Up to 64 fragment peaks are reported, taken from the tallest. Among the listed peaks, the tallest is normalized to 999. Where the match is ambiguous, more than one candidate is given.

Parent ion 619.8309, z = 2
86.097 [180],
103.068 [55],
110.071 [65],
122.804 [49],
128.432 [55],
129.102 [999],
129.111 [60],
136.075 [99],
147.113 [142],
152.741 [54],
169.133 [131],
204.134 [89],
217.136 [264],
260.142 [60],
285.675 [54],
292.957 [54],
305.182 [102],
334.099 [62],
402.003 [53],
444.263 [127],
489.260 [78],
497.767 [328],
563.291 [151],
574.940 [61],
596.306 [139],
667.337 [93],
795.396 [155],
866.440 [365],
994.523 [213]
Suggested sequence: IMKAQAYQTGK - 0.99
Calculated mass: 1237.6489 Da
Precursor mass error: -1.3 ppm
Bonds covered: 9 of 10
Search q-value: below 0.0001
Observed mass: 1237.647 Da
Order not shown by the fragments: Y7-Q8
Annotation: 86.10 immonium L/I, 129.10 y1-H2O, 136.08 immonium Y, 147.11 y1, 204.13 y2, 217.14 a2, 260.14 internal MK, 305.18 y3, 444.26 b4, 489.26 y9-NH3++, 497.77 y9++, 563.29 y10++, 596.31 y5, 667.34 y6, 795.40 y7, 866.44 y8, 994.52 y9

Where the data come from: The study covers Homo sapiens and Mus musculus. The enzyme used for digestion was trypsin. Run on Q Exactive.